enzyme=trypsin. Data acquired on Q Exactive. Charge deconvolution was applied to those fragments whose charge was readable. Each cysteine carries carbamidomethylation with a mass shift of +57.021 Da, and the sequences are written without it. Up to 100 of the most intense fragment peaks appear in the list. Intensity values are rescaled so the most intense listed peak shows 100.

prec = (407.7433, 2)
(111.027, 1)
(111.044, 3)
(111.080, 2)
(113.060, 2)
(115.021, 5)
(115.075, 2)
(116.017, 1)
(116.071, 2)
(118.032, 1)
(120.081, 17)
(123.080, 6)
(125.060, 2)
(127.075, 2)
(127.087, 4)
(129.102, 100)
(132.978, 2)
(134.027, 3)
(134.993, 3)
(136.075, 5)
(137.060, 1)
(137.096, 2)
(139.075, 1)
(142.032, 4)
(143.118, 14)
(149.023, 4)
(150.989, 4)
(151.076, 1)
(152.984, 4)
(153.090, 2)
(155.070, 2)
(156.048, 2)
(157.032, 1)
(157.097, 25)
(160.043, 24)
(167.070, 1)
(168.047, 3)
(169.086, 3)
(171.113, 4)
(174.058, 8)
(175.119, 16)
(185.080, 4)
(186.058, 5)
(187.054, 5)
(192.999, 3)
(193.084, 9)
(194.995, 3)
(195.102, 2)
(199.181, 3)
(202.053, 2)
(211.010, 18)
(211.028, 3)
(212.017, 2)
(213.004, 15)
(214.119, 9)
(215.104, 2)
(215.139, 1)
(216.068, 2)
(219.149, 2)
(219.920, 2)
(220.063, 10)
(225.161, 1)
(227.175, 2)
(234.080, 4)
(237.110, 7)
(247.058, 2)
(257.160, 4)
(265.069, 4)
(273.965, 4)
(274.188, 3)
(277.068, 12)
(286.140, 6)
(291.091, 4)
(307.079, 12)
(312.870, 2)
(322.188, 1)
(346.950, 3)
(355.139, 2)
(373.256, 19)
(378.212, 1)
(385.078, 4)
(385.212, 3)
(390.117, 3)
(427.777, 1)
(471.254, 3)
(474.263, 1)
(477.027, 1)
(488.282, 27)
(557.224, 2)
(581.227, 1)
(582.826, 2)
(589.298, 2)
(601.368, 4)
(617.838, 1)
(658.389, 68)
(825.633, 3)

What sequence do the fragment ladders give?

For the precursor at m/z 407.7433 in charge state 2+, the neutral mass is 813.472 Da.

y ions, from the C-terminus, starting at water plus a proton (19.018):
y1 175.119: +156.101 = R
y2 274.188: +99.069 = V
y3 373.256: +99.068 = V
y4 488.282: +115.026 = D
y5 601.368: +113.086 = L/I
y6 658.389: +57.021 = G
The last y ion falls 156.09 short of MH+, which corresponds to a mass that would fit R, or G + V

b series, N-terminal end first, starting from the mass of a proton (1.007):
b ion 157.097: +156.090 = a mass that would fit R, or G + V
b ion 214.119: +57.022 = G

Putting the steps together: (156.090 Da)GLDVVR. This is not a full sequence. Each L may be isoleucine.

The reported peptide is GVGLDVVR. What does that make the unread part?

Gap 156.090 -> GV (156.090)
Total: 813.471 Da calculated, 813.472 Da from the precursor.

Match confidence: 0.99
Annotation: 175.119 y1 +R, 274.188 y2 +V, 373.256 y3 +V, 488.282 y4 +D, 601.368 y5 +L, 658.389 y6 +G, 157.097 b2 +GV, 214.119 b3 +G, 257.160 y2-NH3, 471.254 y4-NH3, 129.102 a2, 143.118 internal-GL-CO, 171.113 internal-GL, 215.104 internal-DV, 286.140 internal-GLD